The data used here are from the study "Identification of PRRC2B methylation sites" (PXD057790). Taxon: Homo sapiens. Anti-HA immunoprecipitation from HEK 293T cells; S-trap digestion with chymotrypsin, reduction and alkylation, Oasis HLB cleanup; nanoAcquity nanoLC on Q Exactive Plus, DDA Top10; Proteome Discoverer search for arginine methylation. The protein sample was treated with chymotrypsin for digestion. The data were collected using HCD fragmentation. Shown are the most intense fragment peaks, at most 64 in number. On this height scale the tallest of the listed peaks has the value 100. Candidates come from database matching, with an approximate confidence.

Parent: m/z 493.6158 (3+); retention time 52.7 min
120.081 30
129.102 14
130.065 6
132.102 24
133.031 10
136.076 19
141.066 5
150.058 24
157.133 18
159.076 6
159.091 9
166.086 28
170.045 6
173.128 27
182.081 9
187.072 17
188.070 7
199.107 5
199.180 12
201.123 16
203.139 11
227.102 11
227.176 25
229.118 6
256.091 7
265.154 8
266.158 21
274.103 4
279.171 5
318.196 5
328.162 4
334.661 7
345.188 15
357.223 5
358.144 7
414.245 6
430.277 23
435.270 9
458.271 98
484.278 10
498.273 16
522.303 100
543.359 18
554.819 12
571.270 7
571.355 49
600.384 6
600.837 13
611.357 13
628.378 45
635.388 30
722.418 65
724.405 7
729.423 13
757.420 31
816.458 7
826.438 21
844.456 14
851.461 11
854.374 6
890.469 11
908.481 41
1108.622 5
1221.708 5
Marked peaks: y1 at 166.086 | y2 at 279.171 | y3 at 435.270 | y4 at 522.303 | y5 at 635.388 | y5²⁺ at 318.196 | y6 at 722.418 | y7 at 851.461 | y8 at 908.481 | b3 at 345.188 | b4 at 458.271 | b5 at 571.355 | b6 at 628.378 | b7 at 757.420 | b8 at 844.456 | b11²⁺ at 600.837 | y8-H2O at 890.469 | b3-NH3 at 328.162 | b8-H2O at 826.438 | a4 at 430.277 | a5 at 543.359 | a6 at 600.384 | a7 at 729.423 | a8 at 816.458 | int GE-CO at 159.076 | int SI-CO at 173.128 | int GE at 187.072 | int II-CO at 199.180 | int SI at 201.123 | int II at 227.176 | int GES-H2O at 256.091 | int GES at 274.103 | int ISR at 357.223 | immonium F at 120.081
Sequence: RSTIIGESISRLF (very high, 99%)
Modifications: none; Formula: C65H111N19O20; Theoretical neutral mass: 1477.8253 Da; Error: +0.2 ppm; Organism: Homo sapiens; Precursor neutral mass: 1477.826 Da; Residues whose order the peaks leave open: R1-T3